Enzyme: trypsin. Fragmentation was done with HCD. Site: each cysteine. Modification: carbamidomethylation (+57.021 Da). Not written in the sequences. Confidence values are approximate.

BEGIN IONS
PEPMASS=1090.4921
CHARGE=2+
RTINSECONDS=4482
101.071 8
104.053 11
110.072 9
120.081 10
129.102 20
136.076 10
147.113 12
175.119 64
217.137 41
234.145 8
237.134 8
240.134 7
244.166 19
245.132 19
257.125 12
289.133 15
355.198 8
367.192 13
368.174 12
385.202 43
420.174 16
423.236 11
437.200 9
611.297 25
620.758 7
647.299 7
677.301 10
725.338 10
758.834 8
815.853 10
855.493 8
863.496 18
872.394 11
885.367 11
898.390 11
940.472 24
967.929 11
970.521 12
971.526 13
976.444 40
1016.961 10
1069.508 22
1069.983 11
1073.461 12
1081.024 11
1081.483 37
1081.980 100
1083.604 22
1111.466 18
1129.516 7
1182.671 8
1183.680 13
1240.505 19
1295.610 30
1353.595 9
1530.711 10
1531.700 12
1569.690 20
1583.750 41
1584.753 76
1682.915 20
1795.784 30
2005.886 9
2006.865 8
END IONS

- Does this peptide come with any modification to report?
  No, nothing to report.

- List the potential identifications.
  MPRPENCPEELYNIMMR
Confidence: 99%

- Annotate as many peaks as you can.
  immonium M	104.053
immonium Y	136.076
y1	175.119
IM-CO internal	217.137
IM internal	245.132
y2-NH3	289.133
b3-H2O	367.192
b3-NH3	368.174
b3	385.202
y3-NH3	420.174
y3	437.200
b5	611.297
b10²⁺	620.758
y5-NH3	647.299
b11²⁺	677.301
b6	725.338
b12²⁺	758.834
b13²⁺	815.853
b14²⁺	872.394
b7	885.367
y14²⁺	898.390
y7	940.472
y15-NH3²⁺	967.929
y15²⁺	976.444
y8	1069.508
parent-H2O²⁺	1081.483
parent-NH3²⁺	1081.980
b9	1111.466
b10	1240.505
y10	1295.610
b11	1353.595
y12	1569.690
y14	1795.784
b16	2005.886